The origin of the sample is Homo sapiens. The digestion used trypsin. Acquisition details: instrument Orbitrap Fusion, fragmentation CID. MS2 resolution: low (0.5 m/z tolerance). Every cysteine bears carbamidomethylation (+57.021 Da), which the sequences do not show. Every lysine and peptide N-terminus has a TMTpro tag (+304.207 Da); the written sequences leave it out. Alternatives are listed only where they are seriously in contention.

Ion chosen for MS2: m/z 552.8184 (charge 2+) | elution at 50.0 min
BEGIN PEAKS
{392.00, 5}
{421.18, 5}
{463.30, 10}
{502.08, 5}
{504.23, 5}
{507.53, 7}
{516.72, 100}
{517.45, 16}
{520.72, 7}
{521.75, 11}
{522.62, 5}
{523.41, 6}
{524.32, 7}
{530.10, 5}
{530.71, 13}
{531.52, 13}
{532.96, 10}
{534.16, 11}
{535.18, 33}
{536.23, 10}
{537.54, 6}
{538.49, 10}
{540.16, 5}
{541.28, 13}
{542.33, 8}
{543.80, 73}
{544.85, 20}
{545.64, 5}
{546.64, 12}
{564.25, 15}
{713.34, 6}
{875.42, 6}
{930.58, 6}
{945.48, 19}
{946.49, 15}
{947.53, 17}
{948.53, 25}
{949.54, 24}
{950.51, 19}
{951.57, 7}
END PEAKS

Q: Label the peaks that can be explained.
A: 541.28 y5, 713.34 y7, 463.30 b2, 564.25 b3, 930.58 b7, 523.41 y5-H2O, 524.32 y5-NH3, 543.80 precursor-H2O++

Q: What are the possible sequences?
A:
1. SATPPATR, 0.95

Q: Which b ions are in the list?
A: b2, b3 and b7.

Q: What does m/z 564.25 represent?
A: The identity of the m/z 564.25 peak is b3: the first 3 residues (SAT), charge 1+.